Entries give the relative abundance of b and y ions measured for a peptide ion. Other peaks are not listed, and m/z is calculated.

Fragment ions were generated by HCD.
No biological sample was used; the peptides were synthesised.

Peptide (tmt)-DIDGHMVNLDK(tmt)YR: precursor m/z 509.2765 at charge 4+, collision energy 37
175.119 24 y1
338.182 3 y2
345.197 17 b1
348.224 42 y3++
384.198 48 b5++
405.737 5 y4++
449.718 8 b6++
458.281 11 b2
462.279 8 y5++
468.925 7 y9+++
487.933 7 y10+++
499.252 3 b7++
519.301 37 y6++
556.274 6 b8++
568.835 73 y7++
573.308 56 b3
630.330 92 b4
634.355 100 y8++
670.329 3 b10++
702.885 5 y9++
731.395 4 y10++
767.389 14 b5
1037.594 3 y6

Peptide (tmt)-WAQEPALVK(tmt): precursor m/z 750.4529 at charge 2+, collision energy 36
376.276 88 y1
416.250 49 b1
475.344 32 y2
487.287 33 b2
588.428 18 y3
615.345 41 b3
659.465 6 y4
744.388 68 b4
756.518 100 y5
841.441 5 b5
885.561 17 y6
912.478 18 b6
1013.619 15 y7
1025.562 25 b7
1084.656 31 y8
1124.630 23 b8

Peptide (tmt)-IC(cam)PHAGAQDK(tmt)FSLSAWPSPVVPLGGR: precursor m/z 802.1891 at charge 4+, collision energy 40
175.119 18 y1
232.140 2 y2
250.153 5 y5++
289.162 5 y3
299.687 2 y6++
343.254 23 b1
369.202 40 b4++
397.748 11 y8++
402.246 5 y4
404.720 15 b5++
433.231 25 b6++
468.750 11 b7++
499.299 85 y5
503.285 38 b2
512.950 14 b10+++
532.779 8 b8++
561.973 17 b11+++
590.293 7 b9++
590.984 21 b12+++
598.367 30 y6
600.338 5 b3
628.678 4 b13+++
657.689 11 b14+++
681.368 3 b15+++
697.436 15 y7
737.397 17 b4
768.922 7 b10++
775.745 3 b17+++
781.100 3 y20+++
794.488 68 y8
808.434 9 b5
842.456 9 b11++
865.455 5 b6
881.520 36 y9
885.972 11 b12++
935.503 2 b22+++
936.492 5 b7
942.514 13 b13++
978.573 100 y10
986.030 21 b14++
1021.548 14 b15++
1114.588 4 b16++
1164.652 8 y11
1179.578 12 b9
1235.690 6 y12

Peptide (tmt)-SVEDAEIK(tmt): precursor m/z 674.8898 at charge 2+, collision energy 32
317.202 33 b1
376.276 53 y1
416.271 20 b2
489.360 39 y2
545.313 23 b3
618.402 15 y3
660.340 100 b4
689.440 90 y4
731.377 15 b5
804.466 27 y5
860.420 55 b6
933.509 28 y6
973.504 30 b7
1032.578 21 y7

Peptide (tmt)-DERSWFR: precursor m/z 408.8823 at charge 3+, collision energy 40
175.119 81 y1
315.674 17 b3++
322.187 41 y2
345.197 100 b1
359.190 7 b4++
376.204 13 y5++
440.725 30 y6++
452.230 4 b5++
474.240 16 b2
508.267 21 y3
595.299 40 y4

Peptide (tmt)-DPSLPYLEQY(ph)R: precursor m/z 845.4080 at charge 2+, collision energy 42
175.119 23 y1
345.197 100 b1
418.149 6 y2
442.250 6 b2
529.282 24 b3
546.207 10 y3
642.366 25 b4
675.250 2 y4
739.419 2 b5
788.334 4 y5
902.482 4 b6
1048.450 10 y7
1144.609 1 b8
1161.534 2 y8
1345.619 9 y10